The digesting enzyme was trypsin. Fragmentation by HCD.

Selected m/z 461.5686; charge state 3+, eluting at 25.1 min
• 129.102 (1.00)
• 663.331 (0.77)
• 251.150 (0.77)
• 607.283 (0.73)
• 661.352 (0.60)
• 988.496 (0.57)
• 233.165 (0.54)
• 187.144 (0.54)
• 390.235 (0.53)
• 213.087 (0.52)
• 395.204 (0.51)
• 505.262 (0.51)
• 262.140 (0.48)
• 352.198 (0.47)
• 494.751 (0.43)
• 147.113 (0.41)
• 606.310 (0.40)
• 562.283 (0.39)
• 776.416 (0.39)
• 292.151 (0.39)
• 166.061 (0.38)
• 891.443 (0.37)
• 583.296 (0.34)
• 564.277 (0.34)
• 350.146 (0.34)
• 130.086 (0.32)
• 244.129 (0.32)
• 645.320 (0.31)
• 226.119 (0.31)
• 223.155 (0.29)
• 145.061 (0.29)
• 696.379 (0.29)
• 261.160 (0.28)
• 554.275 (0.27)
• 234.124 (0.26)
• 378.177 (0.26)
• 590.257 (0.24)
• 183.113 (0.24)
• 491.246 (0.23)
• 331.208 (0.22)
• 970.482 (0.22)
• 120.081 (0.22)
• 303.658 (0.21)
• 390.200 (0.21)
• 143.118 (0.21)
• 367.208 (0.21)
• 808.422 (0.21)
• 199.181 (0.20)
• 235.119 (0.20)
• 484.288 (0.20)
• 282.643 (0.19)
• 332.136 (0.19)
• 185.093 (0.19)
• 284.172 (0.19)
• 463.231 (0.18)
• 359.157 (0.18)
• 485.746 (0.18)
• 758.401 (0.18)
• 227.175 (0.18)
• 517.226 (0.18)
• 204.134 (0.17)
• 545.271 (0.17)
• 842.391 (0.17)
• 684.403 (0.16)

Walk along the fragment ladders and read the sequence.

Precursor: m/z 461.5686; charge: 3+; neutral mass: 1381.684 Da.

y ladder as read from the C-terminus, with water plus a proton (19.018) as the base:
y1 147.113: +128.095 = K
y2 262.140: +115.027 = D
y3 390.235: +128.095 = K
y4 505.262: +115.027 = D
y5 606.310: +101.048 = T
y6 663.331: +57.021 = G
y7 776.416: +113.085 = L/I
y8 891.443: +115.027 = D
y9 988.496: +97.053 = P
Gap from the last y ion to MH+: 394.20 = a stretch of undetermined residues

b series, N-terminal residue first, counted from a proton (1.007):
b 145.061: +144.054 = a gap, perhaps G + S
b 395.204: +250.143 = a gap, perhaps H + L/I
b 607.283: +212.079 = a gap, perhaps D + P

What the steps support is [gap 144.054][gap 250.143]PDLGTDKDK; they leave the rest open. Read L as L or I.

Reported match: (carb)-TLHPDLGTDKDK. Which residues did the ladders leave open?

The gap of 144.054 is (carb)-T, calculated 144.053.
The gap of 250.143 is LH, calculated 250.143.
Total: 1381.684 Da calculated, 1381.684 Da from the precursor.

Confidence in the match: almost certain, 99%
Peaks accounted for:
m/z 129.102: y1-H2O
m/z 663.331: y6
m/z 251.150: int(LH)
m/z 607.283: b5
m/z 988.496: y9
m/z 390.235: y3
m/z 213.087: int(PD)
m/z 395.204: b3
m/z 505.262: y4
m/z 262.140: y2
m/z 494.751: y9^2+
m/z 147.113: y1
m/z 606.310: y5
m/z 776.416: y7
m/z 891.443: y8
m/z 350.146: int(HPD)
m/z 130.086: y1-NH3
m/z 244.129: y2-H2O
m/z 645.320: y6-H2O
m/z 223.155: int(LH-CO)
m/z 145.061: b1
m/z 554.275: y10-H2O^2+
m/z 970.482: y9-H2O
m/z 303.658: y5^2+
m/z 367.208: a3
m/z 235.119: int(HP)
m/z 185.093: int(PD-CO)
m/z 463.231: int(LHPD)
m/z 359.157: int(DKD)
m/z 485.746: y9-H2O^2+
m/z 758.401: y7-H2O